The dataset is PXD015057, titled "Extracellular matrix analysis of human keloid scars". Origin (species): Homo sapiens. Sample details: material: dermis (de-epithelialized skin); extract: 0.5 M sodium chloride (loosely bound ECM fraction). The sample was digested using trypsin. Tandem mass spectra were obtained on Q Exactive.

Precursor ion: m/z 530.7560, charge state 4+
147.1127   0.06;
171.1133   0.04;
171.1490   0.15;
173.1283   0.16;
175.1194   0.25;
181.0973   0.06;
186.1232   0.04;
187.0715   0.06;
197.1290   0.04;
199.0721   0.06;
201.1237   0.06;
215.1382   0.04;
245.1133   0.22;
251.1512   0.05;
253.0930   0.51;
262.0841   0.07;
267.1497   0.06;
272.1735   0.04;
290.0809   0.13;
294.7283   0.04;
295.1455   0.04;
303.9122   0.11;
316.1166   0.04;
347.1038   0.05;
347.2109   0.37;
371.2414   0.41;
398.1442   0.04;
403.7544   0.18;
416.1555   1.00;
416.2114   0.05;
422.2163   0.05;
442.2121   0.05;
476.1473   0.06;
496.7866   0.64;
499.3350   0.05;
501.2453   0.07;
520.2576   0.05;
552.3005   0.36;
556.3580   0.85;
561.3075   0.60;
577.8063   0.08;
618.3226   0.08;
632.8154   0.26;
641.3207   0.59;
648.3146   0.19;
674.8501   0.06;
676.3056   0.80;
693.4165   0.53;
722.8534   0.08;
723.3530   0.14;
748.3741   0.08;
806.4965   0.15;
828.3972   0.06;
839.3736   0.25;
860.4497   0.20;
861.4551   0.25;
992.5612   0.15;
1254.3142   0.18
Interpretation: DHYIFYC(+57.02)EGELHGKPVR [confident, 99%]
Elemental formula: C96H138N26O27S; Precursor mass error: +0.2 ppm; Backbone bonds with an ion: 12 of 16; Species: Homo sapiens; Order taken from the database: D1-H2, I4-F5, G9-E10, P15-V16
Explained peaks: [(175.12, "y1"), (186.12, "y3²⁺"), (187.07, "int EG"), (197.13, "int PV"), (251.15, "int LH"), (253.09, "b2"), (262.08, "int C(+57.02)E-CO"), (290.08, "int C(+57.02)E"), (316.12, "int EGE"), (347.10, "int C(+57.02)EG"), (347.21, "y6²⁺"), (371.24, "y3"), (398.14, "b3-H2O"), (403.75, "y7²⁺"), (416.16, "b3"), (476.15, "int C(+57.02)EGE"), (496.79, "y9²⁺"), (499.34, "y4"), (552.30, "y10-H2O²⁺"), (556.36, "y5"), (561.31, "y10²⁺"), (632.82, "y11-NH3²⁺"), (641.32, "y11²⁺"), (648.31, "a5"), (676.31, "b5"), (693.42, "y6"), (722.85, "y12²⁺"), (723.35, "y12²⁺ isotope"), (806.50, "y7"), (839.37, "b6"), (992.56, "y9")]